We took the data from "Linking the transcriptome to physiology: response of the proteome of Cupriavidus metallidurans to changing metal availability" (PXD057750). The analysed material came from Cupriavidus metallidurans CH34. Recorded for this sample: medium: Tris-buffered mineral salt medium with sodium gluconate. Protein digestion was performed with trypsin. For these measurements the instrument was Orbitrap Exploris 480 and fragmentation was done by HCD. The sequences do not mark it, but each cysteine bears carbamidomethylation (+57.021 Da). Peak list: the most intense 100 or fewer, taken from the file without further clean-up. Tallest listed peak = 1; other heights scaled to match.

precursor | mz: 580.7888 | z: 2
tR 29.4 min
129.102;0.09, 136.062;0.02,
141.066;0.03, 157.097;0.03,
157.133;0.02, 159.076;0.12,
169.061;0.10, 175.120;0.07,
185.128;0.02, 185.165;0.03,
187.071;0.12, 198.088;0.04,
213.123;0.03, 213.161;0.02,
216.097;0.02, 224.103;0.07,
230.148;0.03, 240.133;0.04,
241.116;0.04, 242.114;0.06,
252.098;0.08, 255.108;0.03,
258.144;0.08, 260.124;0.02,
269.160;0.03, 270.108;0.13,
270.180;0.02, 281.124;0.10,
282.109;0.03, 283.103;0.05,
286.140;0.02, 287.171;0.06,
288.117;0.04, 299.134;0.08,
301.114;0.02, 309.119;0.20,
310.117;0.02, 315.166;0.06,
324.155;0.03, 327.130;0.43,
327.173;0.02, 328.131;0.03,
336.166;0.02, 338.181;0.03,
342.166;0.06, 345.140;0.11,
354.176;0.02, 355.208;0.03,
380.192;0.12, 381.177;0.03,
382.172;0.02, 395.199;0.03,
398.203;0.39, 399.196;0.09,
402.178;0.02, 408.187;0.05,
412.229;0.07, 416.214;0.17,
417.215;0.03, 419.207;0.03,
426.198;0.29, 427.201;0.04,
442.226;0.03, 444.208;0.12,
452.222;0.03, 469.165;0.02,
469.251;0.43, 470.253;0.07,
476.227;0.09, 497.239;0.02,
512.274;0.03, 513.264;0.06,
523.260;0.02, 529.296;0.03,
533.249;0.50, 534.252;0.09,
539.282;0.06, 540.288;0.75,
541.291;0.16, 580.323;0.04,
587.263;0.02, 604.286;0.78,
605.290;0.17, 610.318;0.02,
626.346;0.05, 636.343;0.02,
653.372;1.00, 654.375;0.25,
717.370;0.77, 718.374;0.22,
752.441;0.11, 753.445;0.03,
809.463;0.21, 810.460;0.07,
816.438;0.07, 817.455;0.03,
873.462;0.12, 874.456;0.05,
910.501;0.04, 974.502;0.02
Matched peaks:
y1	175.120
y3	419.207
y4	476.227
y5	533.249
y6	604.286
y7	717.370
y8	816.438
y9	873.462
y10	974.502
b2	187.071
b3	288.117
b4	345.140
b5	444.208
y3-CH4SO	355.208
y3-NH3	402.178
y4-CH4SO	412.229
y5-CH4SO	469.251
y6-CH4SO	540.288
y6-NH3	587.263
y7-CH4SO	653.372
y8-CH4SO	752.441
y9-CH4SO	809.463
b2-H2O	169.061
b3-H2O	270.108
b4-H2O	327.130
b5-H2O	426.198
b6-H2O	539.282
b7-H2O	610.318
a2	159.076
a3	260.124
a5	416.214
internal GV-CO	129.102
internal GV	157.097
internal IA-CO	157.133
internal IA	185.128
internal VI-CO	185.165
internal GTG-H2O	198.088
internal VI	213.161
internal GTG	216.097
internal TGV-H2O	240.133
internal TGV	258.144
internal GVI	270.180
internal GTGV	315.166
b4-H2O iso1	328.131
a5 iso1	417.215
b5-H2O iso1	427.201
y5-CH4SO iso1	470.253
y5 iso1	534.252
y6-CH4SO iso1	541.291
y6 iso1	605.290
y7-CH4SO iso1	654.375
y7 iso1	718.374
y8-CH4SO iso1	753.445
y9-CH4SO iso1	810.460
Assignment: EGTGVIAGGPM[Oxidation]R, probability 0.99
Calculated mass: 1159.5656 Da
Mass error: -2.2 ppm
Bond coverage: 9 of 11
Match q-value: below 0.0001
From protein: Small ribosomal subunit protein uS5 (rpsE, Q1LI54)
Position in protein: 107-118
Measured neutral mass: 1159.563 Da
Residues the ladder does not order: E1-G2, P10-M11